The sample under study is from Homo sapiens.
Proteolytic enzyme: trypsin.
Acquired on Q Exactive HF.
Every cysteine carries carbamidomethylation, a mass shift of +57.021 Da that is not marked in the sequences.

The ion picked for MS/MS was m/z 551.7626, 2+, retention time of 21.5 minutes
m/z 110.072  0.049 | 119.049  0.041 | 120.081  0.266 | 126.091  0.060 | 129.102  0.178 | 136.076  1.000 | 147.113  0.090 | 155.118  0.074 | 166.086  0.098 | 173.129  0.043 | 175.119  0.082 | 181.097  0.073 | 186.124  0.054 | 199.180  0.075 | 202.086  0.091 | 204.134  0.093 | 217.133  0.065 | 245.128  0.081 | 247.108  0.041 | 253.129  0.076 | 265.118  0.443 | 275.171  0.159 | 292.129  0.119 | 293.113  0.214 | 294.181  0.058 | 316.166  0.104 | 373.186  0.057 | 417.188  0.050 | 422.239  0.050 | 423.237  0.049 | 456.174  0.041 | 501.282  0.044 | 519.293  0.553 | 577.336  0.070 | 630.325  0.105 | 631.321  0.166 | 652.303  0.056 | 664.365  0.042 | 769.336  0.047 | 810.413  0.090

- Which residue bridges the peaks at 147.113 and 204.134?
  The spacing of 57.021 matches glycine (G), whose residue mass is 57.021.

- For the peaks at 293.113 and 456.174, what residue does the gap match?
  Spacing 163.061 -> tyrosine (Y), residue mass 163.063.

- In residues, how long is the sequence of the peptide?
  Its length is 9 residues.

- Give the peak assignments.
  147.113 [y1 +K], 204.134 [y2 +G], 275.171 [y3 +A], 422.239 [y4 +F], 519.293 [y5 +P], 810.413 [y7 +YQ], 293.113 [b2 +YE], 456.174 [b3 +Y], 129.102 [y1-H2O], 186.124 [y2-H2O], 630.325 [y6-NH3], 265.118 [a2], 217.133 [int. PF-CO], 245.128 [int. PF], 292.129 [int. YQ], 316.166 [int. PFA], 373.186 [int. QPF], 120.081 [imm F], 136.076 [imm Y]

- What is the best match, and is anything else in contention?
  YEYQPFAGK
ID confidence: secure
Alternative assignments: none found

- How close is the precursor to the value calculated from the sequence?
  The computed m/z is 551.7638; the error is therefore -2.2 ppm.

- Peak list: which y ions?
  y1, y2, y3, y4, y5 and y7.

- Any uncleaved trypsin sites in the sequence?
  The peptide contains none.

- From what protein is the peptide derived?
  WD repeat-containing protein 1 (WDR1, O75083), residues 96 to 104.